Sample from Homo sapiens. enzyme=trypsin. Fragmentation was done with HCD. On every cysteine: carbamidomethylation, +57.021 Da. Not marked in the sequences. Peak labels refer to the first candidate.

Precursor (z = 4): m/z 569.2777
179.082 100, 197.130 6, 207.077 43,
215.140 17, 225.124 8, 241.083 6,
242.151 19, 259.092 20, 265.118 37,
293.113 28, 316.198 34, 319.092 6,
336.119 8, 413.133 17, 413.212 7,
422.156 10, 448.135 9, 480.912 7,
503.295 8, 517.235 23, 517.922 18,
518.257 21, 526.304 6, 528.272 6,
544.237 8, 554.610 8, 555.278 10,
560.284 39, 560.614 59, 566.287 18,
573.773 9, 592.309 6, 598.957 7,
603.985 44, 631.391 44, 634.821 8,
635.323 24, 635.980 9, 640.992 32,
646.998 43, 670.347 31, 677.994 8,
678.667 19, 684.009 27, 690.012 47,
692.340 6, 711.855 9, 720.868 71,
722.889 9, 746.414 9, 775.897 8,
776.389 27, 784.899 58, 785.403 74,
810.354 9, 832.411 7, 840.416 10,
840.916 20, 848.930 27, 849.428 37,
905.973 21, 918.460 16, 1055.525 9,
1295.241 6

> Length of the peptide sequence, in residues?
The peptide is 19 residues long.

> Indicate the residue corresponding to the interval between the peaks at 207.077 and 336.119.
gap=129.042; residue=glutamate (E); residue mass=129.043

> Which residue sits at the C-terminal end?
Lysine [K].

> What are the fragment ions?
631.391 -> y5, 316.198 -> y5^2, 746.414 -> y6 +D, 918.460 -> y8 +GD, 1055.525 -> y9 +H, 528.272 -> y9^2, 634.821 -> y11^2 +GR, 670.347 -> y12^2 +A, 720.868 -> y13^2 +T, 480.912 -> y13^3, 784.899 -> y14^2 +Q, 848.930 -> y15^2 +Q, 566.287 -> y15^3, 603.985 -> y16^3 +L, 646.998 -> y17^3 +E, 690.012 -> y18^3 +E, 207.077 -> b1 +[+43.0058]-Y, 336.119 -> b2 +E, 711.855 -> y13-H2O^2, 775.897 -> y14-H2O^2, 776.389 -> y14-NH3^2, 840.416 -> y15-NH3^2, 179.082 -> a1, 241.083 -> int(EE-H2O), 242.151 -> int(LQ), 259.092 -> int(EE), 785.403 -> y14^2 isotope, 849.428 -> y15^2 isotope

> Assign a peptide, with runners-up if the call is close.
[+43.0058]-YEELQQTAGRHGDDLRNTK [very strong, 99%]

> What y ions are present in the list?
y5, y6, y8, y9, y11, y12, y13, y14, y15, y16, y17 and y18.

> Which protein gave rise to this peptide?
Keratin, type II cytoskeletal 5 (KRT5, P13647), residues 365 to 383.

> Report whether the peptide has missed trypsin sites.
Missed sites: 2, after R10 and R16.

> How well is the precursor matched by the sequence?
Referenced to the computed m/z of 569.2769, the error is +1.4 ppm.